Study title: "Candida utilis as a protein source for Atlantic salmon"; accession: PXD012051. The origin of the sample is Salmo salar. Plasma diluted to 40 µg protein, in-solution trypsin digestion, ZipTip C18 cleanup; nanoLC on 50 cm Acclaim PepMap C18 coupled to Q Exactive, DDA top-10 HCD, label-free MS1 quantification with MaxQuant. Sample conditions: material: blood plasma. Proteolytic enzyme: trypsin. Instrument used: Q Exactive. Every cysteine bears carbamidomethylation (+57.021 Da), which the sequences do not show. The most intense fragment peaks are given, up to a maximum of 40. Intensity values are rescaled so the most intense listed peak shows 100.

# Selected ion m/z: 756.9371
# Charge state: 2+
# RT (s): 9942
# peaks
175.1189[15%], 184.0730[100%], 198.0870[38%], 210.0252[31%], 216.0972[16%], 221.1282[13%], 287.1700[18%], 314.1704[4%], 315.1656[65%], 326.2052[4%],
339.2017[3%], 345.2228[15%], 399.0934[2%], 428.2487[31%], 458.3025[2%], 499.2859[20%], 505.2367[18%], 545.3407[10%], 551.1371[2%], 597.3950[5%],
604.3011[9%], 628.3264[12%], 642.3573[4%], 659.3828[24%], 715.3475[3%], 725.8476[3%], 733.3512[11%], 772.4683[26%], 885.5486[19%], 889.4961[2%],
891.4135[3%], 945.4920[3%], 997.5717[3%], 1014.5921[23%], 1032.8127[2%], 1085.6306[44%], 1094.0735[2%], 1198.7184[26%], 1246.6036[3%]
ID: [Carbamyl]-TAVLAELLNSLGLR
Match probability: 90%
Calculated monoisotopic mass: 1511.8671 Da
Precursor mass error: -5.0 ppm
Backbone bonds with an ion: 11 of 13
What each peak is:
- 175.1189: y1 +R
- 345.2228: y3 +GL
- 458.3025: y4 +L
- 545.3407: y5 +S
- 659.3828: y6 +N
- 772.4683: y7 +L
- 885.5486: y8 +L
- 1014.5921: y9 +E
- 1085.6306: y10 +A
- 1198.7184: y11 +L
- 216.0972: b2 +[Carbamyl]-TA
- 315.1656: b3 +V
- 428.2487: b4 +L
- 499.2859: b5 +A
- 628.3264: b6 +E
- 642.3573: y6-17
- 997.5717: y9-17
- 198.0870: b2-18
- 287.1700: a3
- 314.1704: internal LAE